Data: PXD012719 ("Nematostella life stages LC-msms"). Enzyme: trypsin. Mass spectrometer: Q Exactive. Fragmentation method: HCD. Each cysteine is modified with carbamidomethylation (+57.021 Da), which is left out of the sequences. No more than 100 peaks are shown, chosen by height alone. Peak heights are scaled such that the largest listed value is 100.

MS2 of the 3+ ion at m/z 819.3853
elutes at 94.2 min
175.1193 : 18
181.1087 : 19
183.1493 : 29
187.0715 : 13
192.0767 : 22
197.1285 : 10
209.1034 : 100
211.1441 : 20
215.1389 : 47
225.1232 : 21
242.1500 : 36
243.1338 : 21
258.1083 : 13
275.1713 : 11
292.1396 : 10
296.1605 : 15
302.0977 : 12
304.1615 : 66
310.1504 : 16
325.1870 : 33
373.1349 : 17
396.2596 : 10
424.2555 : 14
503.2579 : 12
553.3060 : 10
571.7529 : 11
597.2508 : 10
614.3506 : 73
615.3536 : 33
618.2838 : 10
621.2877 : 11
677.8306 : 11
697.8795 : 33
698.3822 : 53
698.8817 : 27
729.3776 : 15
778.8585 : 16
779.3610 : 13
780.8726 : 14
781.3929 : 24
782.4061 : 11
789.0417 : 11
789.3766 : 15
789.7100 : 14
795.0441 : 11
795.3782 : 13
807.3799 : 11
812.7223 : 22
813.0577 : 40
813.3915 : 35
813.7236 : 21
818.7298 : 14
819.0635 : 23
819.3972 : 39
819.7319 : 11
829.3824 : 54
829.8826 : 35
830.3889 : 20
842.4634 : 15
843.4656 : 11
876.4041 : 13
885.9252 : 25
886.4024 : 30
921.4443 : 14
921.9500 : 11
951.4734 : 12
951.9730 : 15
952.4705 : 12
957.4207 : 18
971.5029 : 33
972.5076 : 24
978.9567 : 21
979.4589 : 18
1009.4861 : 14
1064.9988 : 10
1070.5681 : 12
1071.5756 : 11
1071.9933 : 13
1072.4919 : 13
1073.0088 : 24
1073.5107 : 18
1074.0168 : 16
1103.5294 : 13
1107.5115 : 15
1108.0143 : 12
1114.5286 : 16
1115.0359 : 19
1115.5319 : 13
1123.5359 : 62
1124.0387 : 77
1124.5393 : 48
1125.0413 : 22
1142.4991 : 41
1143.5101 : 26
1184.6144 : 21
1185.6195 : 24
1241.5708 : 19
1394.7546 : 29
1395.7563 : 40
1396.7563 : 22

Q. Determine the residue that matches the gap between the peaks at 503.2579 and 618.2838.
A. With a residue mass of 115.0269, aspartate (D) matches the gap of 115.0259.

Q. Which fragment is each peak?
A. 175.1193: y1 +R, 503.2579: y4 +EQA, 618.2838: y5 +D, 957.4207: y8 +AHM, 1142.4991: y10 +GQ, 571.7529: y10++, 1241.5708: y11 +V, 621.2877: y11++, 677.8306: y12++ +I, 778.8585: y14++ +SD, 829.3824: y15++ +T, 885.9252: y16++ +I, 921.4443: y17++ +A, 978.9567: y18++ +D, 1071.9933: y20++ +GE, 1107.5115: y21++ +A, 243.1338: b2 +EL, 225.1232: b2-H2O, 296.1605: b3-H2O, 597.2508: b6-H2O, 215.1389: a2, 242.1500: internal LAG, 258.1083: internal AGE, 302.0977: internal GED, 373.1349: internal DEQ, 779.3610: y14++ iso1, 829.8826: y15++ iso1, 830.3889: y15++ iso2, 921.9500: y17++ iso1, 979.4589: y18++ iso1, 1072.4919: y20++ iso1, 1108.0143: y21++ iso1, 1143.5101: y10 iso1

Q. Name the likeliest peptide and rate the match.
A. ELAGEDAITSDIVGQAHMDEQAR
Match confidence: firm
Alternative assignments: -

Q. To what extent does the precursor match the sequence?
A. The calculated m/z equals 819.3835; accordingly, the error equals +2.3 ppm.